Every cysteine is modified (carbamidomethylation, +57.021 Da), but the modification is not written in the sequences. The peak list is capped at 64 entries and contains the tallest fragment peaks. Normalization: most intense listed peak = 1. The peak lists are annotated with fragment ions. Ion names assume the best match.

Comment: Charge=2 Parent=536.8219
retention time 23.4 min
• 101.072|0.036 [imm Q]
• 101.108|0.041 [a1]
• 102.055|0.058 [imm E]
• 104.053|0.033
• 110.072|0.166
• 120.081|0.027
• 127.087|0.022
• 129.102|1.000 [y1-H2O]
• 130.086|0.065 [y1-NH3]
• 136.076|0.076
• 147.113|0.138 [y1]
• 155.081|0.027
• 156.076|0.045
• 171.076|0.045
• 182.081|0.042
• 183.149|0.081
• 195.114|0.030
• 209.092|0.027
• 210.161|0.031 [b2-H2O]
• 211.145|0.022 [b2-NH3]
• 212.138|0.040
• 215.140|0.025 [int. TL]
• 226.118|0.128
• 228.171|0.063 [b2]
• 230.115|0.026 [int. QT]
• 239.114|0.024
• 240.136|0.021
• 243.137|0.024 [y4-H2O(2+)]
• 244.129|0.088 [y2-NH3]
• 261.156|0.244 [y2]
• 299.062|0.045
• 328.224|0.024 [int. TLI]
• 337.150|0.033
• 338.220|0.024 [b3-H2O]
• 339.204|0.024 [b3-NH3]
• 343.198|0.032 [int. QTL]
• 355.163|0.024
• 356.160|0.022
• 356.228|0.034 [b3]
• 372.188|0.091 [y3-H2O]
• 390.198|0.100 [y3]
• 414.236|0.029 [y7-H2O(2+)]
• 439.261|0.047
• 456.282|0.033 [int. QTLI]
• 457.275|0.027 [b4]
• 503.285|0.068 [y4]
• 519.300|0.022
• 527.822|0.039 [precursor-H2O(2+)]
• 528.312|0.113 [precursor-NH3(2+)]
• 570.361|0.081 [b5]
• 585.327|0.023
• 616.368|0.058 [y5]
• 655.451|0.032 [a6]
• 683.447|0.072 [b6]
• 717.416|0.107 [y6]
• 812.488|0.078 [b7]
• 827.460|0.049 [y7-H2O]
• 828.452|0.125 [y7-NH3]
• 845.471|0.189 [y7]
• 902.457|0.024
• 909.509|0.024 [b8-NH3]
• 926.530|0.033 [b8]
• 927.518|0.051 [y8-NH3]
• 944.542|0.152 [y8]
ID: KVQTLIENK (confidence 99%)
Modifications: none; Calculated monoisotopic mass: 1071.6288 Da; Share of listed intensity explained: 77%; Backbone bonds with an ion: 8 of 8; Source protein: Small G protein signaling modulator 1 (SGSM1, Q2NKQ1); Protein positions: 1140-1148; Species: Homo sapiens; Neutral mass: 1071.629 Da

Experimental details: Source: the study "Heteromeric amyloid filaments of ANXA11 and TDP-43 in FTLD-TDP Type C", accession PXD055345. The material is from Homo sapiens. Conditions of this sample: material: prefrontal cortex, sarkosyl-insoluble filament extract; clinical group: FTLD-TDP type C; extract: sarkosyl-insoluble, chymotrypsin digest; fraction: 2. Cleaved with chymotrypsin. Run on Q Exactive Plus, fragmented with HCD.